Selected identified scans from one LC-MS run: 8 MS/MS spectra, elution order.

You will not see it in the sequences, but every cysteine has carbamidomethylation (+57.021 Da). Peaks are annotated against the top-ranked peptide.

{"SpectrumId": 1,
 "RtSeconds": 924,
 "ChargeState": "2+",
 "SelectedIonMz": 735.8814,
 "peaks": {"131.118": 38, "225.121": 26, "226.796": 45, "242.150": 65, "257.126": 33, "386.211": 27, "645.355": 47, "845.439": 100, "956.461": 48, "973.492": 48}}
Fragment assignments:
m/z 645.355: y(5)
m/z 845.439: y(7)
m/z 973.492: y(8)
m/z 242.150: b(2)
m/z 386.211: y(3)-NH3
m/z 956.461: y(8)-NH3
m/z 225.121: b(2)-NH3
m/z 257.126: internal QQ
Peptide: LQQQQAEELQQK, high

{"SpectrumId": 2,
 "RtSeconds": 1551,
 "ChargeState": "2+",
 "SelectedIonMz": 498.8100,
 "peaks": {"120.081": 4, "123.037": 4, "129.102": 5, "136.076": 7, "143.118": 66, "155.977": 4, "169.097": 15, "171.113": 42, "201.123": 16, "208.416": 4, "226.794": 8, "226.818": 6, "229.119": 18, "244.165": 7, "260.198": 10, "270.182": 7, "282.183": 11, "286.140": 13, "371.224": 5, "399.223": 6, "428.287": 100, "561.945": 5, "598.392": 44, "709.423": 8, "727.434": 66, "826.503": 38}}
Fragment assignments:
m/z 260.198: y(2)
m/z 428.287: y(4)
m/z 598.392: y(6)
m/z 727.434: y(7)
m/z 826.503: y(8)
m/z 171.113: b(2)
m/z 270.182: b(3)
m/z 399.223: b(4)
m/z 129.102: y(1)-H2O
m/z 709.423: y(7)-H2O
m/z 143.118: a(2)
m/z 169.097: internal PA
m/z 201.123: internal VE-CO
m/z 229.119: internal VE
m/z 282.183: internal IPA
m/z 286.140: internal VEG
Peptide: AVVEGIPALK, very high

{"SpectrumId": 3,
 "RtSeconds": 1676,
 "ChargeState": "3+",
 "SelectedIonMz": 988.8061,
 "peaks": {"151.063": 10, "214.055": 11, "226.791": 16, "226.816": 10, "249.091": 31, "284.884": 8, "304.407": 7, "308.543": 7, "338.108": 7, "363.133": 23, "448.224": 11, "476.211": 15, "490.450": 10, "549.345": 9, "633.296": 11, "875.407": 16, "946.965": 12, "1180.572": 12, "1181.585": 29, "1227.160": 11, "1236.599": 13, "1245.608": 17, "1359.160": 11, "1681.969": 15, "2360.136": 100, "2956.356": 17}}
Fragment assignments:
m/z 633.296: y(7)
m/z 875.407: y(9)
m/z 946.965: y(18)++
m/z 2360.136: y(23)
m/z 1180.572: y(23)++
m/z 249.091: b(2)
m/z 363.133: b(3)
m/z 476.211: b(4)
m/z 1236.599: y(24)-NH3++
m/z 448.224: a(4)
Peptide: TM(ox)NIEPDALATGEKNEFVINQGEGTGGR, high

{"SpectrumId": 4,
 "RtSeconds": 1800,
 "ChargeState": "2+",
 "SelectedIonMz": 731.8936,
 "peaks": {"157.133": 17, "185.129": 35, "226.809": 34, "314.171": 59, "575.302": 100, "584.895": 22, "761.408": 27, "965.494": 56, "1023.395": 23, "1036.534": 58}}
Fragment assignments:
m/z 575.302: y(5)
m/z 761.408: y(7)
m/z 965.494: y(9)
m/z 1036.534: y(10)
m/z 185.129: b(2)
m/z 314.171: b(3)
m/z 157.133: a(2)
Peptide: IAELAGFSVPETTK, high

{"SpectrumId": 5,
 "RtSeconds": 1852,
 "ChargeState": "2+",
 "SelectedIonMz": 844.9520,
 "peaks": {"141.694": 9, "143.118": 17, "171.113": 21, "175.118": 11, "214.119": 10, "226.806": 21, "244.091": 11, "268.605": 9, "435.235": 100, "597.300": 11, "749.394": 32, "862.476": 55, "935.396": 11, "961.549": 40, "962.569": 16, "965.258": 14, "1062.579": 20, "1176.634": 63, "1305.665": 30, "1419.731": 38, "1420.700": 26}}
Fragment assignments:
m/z 175.118: y(1)
m/z 435.235: y(3)
m/z 749.394: y(6)
m/z 862.476: y(7)
m/z 961.549: y(8)
m/z 1062.579: y(9)
m/z 1176.634: y(10)
m/z 1305.665: y(11)
m/z 1419.731: y(12)
m/z 171.113: b(2)
m/z 143.118: a(2)
m/z 214.119: internal VN
m/z 244.091: internal NE
Peptide: GIVNENTVLNTVPYR, very high

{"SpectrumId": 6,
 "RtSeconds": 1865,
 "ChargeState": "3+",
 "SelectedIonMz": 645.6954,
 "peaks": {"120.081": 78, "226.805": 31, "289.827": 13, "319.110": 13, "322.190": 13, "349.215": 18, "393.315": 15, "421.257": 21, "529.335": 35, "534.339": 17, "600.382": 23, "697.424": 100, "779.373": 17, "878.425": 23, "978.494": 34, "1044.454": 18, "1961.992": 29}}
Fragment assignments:
m/z 529.335: y(5)
m/z 600.382: y(6)
m/z 697.424: y(7)
m/z 349.215: y(7)++
m/z 322.190: b(3)
m/z 421.257: b(4)
m/z 534.339: b(5)
m/z 978.494: b(10)
m/z 120.081: imm F
Peptide: ALHVISGDQGFLPAPVSVK, high

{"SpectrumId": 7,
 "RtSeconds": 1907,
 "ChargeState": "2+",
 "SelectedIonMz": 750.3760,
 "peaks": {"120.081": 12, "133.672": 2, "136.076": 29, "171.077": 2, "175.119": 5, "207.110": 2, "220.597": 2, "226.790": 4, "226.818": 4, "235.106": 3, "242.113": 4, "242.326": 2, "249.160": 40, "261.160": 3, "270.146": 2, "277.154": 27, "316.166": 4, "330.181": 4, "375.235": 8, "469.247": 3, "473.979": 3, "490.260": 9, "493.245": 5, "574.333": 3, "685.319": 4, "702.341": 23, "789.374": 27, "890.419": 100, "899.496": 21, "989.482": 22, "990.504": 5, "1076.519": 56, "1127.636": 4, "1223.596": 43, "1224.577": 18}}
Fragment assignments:
m/z 175.119: y(1)
m/z 375.235: y(3)
m/z 490.260: y(4)
m/z 702.341: y(6)
m/z 789.374: y(7)
m/z 890.419: y(8)
m/z 989.482: y(9)
m/z 1076.519: y(10)
m/z 1223.596: y(11)
m/z 277.154: b(2)
m/z 685.319: y(6)-NH3
m/z 493.245: b(4)-H2O
m/z 249.160: a(2)
m/z 235.106: internal FS
m/z 261.160: internal LF
m/z 120.081: imm F
m/z 136.076: imm Y
Peptide: YLFSVTSPDDSLR, very high

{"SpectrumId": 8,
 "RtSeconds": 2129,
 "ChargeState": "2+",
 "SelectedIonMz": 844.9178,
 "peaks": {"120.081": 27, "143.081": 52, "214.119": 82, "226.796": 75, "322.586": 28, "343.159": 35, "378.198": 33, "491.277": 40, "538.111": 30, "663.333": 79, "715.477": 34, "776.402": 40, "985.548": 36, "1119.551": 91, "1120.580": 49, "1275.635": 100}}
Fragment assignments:
m/z 378.198: y(4)
m/z 491.277: y(5)
m/z 663.333: y(7)
m/z 776.402: y(8)
m/z 1119.551: y(11)
m/z 1275.635: y(13)
m/z 143.081: b(2)
m/z 214.119: b(3)
m/z 343.159: internal AAAE
Peptide: AAAAEGVDDLLGDLSSGK, high

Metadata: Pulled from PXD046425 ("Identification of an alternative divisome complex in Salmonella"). The sample comes from Salmonella enterica subsp. enterica serovar Typhimurium str. SL1344. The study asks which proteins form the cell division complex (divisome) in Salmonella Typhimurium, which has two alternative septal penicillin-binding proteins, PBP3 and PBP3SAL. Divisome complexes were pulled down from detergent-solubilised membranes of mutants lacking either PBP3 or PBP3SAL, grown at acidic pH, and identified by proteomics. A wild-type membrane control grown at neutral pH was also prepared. Recorded for this sample: strain: SL1344; material: membrane protein pull-down; genotype: deletion of PBP3SAL; medium: LB pH 4.6; time: mid-exponential phase; extract: NP-40 solubilised membrane proteins. Digestion of the proteins employed trypsin. Tandem mass spectra were obtained on Orbitrap Exploris 240.